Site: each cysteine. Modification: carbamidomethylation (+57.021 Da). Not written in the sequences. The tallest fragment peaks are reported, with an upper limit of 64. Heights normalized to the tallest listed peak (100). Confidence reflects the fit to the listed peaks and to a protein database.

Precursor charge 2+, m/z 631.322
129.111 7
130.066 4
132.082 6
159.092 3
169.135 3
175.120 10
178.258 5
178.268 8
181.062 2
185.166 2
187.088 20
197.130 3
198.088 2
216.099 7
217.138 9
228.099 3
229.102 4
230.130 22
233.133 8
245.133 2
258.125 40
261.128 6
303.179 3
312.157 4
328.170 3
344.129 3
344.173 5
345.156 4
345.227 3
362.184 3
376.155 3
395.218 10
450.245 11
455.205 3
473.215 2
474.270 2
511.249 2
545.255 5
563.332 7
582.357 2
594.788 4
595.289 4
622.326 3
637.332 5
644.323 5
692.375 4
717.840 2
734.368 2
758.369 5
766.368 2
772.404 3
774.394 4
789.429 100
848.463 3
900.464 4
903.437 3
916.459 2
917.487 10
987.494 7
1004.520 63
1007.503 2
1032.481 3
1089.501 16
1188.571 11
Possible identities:
1. AWSQPELFQR (0.99)
Modifications: none
Monoisotopic mass: 1260.6251 Da
Intensity explained: 61%
Bonds covered: 8 of 9
Protein's organism: Rhizobium etli
Observed mass: 1260.629 Da
Peaks accounted for:
175.120	y(1)
303.179	y(2)
450.245	y(3)
563.332	y(4)
692.375	y(5)
789.429	y(6)
395.218	y(6)++
917.487	y(7)
1004.520	y(8)
258.125	b(2)
345.156	b(3)
473.215	b(4)
772.404	y(6)-NH3
900.464	y(7)-NH3
987.494	y(8)-NH3
455.205	b(4)-H2O
230.130	a(2)
198.088	internal SQ-H2O
216.099	internal SQ
159.092	immonium W
Likely co-fragmented peptide: MLDPM(+15.99)VVGEEHYEVAR [z=3] - b(2) 245.133, y(3) 345.227, y(4) 474.270, y(5) 637.332, y(6) 774.394, y(7) 903.437, y(8) 1032.481, y(9) 1089.501, y(10) 1188.571

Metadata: Source organism: Rhizobium etli CFN 42. Recorded for this sample: strain: CFN42; material: bacteroids from root nodules; setting: symbiosis with Phaseolus vulgaris; time: 18 days post-inoculation. enzyme=trypsin. Spectra were acquired by HCD fragmentation; the instrument was LTQ.